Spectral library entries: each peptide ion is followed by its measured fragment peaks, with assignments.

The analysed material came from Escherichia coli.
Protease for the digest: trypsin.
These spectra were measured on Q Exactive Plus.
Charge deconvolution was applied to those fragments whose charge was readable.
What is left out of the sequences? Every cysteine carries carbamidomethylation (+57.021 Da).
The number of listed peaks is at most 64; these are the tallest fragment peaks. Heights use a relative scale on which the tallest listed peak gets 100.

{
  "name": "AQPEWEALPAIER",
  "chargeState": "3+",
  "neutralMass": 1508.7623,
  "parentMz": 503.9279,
  "peaks": [[120.081, 4], [129.102, 10], [129.955, 2], [131.230, 2], [132.672, 2], [141.103, 2], [149.045, 12], [158.331, 4], [167.056, 18], [175.119, 4, "y1"], [183.076, 9, "b2-NH3"], [184.076, 5], [187.069, 2], [200.103, 9, "b2"], [203.139, 2], [210.024, 2], [227.102, 11, "internal PE"], [229.097, 28], [262.149, 2], [264.007, 4], [281.051, 8], [282.017, 3], [285.779, 2], [293.171, 32, "y5 2+"], [299.061, 74], [344.977, 5], [359.029, 4], [360.025, 4], [407.918, 2], [413.181, 4, "internal PEW"], [415.035, 33], [417.250, 3], [443.237, 5], [488.282, 11, "y4"], [542.223, 8, "internal PEWE"], [585.336, 100, "y5"], [613.256, 8, "internal PEWEA"], [633.354, 4], [741.318, 8, "b6"], [769.450, 3, "y7"], [812.347, 13], [1003.554, 2], [1075.473, 2]]
}
How sure: confident